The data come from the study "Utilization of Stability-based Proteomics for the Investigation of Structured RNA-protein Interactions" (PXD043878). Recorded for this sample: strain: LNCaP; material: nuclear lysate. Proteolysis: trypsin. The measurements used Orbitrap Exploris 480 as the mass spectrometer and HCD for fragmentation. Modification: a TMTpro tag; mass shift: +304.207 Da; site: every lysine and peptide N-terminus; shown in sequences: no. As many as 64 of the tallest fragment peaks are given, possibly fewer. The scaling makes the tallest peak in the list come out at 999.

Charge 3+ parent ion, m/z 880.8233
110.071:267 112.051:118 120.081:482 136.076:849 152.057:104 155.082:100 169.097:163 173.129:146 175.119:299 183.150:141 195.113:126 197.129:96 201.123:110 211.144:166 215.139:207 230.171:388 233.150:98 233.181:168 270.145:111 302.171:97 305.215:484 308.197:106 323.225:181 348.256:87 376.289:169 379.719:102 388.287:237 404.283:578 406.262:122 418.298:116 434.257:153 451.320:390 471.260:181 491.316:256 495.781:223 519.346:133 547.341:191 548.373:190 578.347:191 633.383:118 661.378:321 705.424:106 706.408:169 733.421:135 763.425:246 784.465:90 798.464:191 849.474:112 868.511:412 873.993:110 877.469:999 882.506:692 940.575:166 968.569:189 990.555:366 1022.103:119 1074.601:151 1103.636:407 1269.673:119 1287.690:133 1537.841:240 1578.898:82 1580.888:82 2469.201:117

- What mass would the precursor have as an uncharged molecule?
  Multiplying (m/z − 1.00728) by 3 gives a neutral mass of 2639.448 Da.

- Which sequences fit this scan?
  VSSQGNLIPARPAPAPPLYSSLT
Confidence: confident

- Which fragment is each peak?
  136.076 = immonium Y | 169.097 = internal PA | 173.129 = internal SL-CO | 183.150 = internal IP-CO | 195.113 = internal PP | 201.123 = internal SL | 211.144 = internal IP | 215.139 = y2-H2O | 233.150 = y2 | 302.171 = y3-H2O | 305.215 = cleaved tag | 308.197 = internal PPL | 376.289 = a1 | 404.283 = b1 | 471.260 = internal PPLY | 491.316 = b2 | 578.347 = b3 | 706.408 = b4 | 763.425 = b5 | 798.464 = b13++ | 849.474 = a6 | 873.993 = b15-NH3++ | 877.469 = b6 | 882.506 = b15++ | 990.555 = b7 | 1103.636 = b8 | 1537.841 = y15 | 1578.898 = b13-NH3